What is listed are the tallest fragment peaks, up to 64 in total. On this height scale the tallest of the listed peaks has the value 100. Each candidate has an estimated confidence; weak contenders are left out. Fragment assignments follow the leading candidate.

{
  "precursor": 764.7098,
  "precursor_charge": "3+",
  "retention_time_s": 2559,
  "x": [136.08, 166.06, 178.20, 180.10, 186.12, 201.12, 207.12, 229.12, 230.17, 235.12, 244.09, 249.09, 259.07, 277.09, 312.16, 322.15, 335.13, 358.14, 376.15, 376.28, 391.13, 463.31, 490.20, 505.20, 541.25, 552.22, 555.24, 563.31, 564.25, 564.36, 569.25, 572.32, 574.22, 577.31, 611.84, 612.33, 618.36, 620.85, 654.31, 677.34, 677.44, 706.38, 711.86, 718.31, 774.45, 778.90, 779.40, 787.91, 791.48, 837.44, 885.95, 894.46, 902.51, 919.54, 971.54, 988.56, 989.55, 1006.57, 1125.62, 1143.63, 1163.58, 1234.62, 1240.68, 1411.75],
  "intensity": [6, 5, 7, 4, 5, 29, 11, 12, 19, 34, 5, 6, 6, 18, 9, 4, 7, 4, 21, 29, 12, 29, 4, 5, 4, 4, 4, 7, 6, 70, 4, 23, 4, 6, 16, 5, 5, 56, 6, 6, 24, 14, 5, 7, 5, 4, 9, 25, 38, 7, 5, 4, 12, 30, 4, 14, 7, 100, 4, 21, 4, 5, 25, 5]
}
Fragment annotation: 376.28 [y1]; 463.31 [y2]; 564.36 [y3]; 677.44 [y4]; 791.48 [y5]; 919.54 [y6]; 1006.57 [y7]; 1143.63 [y8]; 572.32 [y8++]; 1240.68 [y9]; 620.85 [y9++]; 1411.75 [y11]; 706.38 [y11++]; 787.91 [y12++]; 837.44 [y13++]; 894.46 [y14++]; 229.12 [b2]; 376.15 [b3]; 505.20 [b4]; 718.31 [b6]; 774.45 [y5-NH3]; 902.51 [y6-NH3]; 988.56 [y7-H2O]; 989.55 [y7-NH3]; 1125.62 [y8-H2O]; 563.31 [y8-H2O++]; 611.84 [y9-H2O++]; 612.33 [y9-NH3++]; 778.90 [y12-H2O++]; 779.40 [y12-NH3++]; 885.95 [y14-NH3++]; 312.16 [b3-CH4SO]; 358.14 [b3-H2O]; 555.24 [b5-CH4SO]; 654.31 [b6-CH4SO]; 201.12 [a2]; 207.12 [internal PH-CO]; 235.12 [internal PH]; 244.09 [internal EN]; 249.09 [internal M[+15.9949]E-CO]; 259.07 [internal M[+15.9949]E-H2O]; 277.09 [internal M[+15.9949]E]; 322.15 [internal PHS]; 335.13 [internal YGN]; 391.13 [internal M[+15.9949]EN]; 490.20 [internal M[+15.9949]ENV]; 564.25 [internal PHSQN]; 677.34 [internal PHSQNI]; 136.08 [Imm-Y]; 230.17 [cleaved tag]
Leading candidate: DLM[+15.9949]ENVYGNPHSQNITSK[+229.1629]
P(correct): 0.99
PTMs: oxidation on M3 and a TMT 6/10/11-plex tag on K18 | Formula: C94[13C]4H155N26[15N]O34S | Protein: Molybdenum cofactor sulfurase (Mocos, Q14CH1) | Taxon: Mus musculus | Neutral mass: 2291.108 Da

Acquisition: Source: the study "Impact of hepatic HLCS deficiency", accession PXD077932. The sample was obtained from Mus musculus. Conditions of this sample: run type: fraction series; material: liver; genotype: Hlcs floxed; time: 24 h fasted; tmt mix: eGFP-injected control and iCre-injected Hlcs liver knockout; fraction: 24. Proteins were digested with trypsin. Run on Orbitrap Fusion Lumos, fragmented with HCD.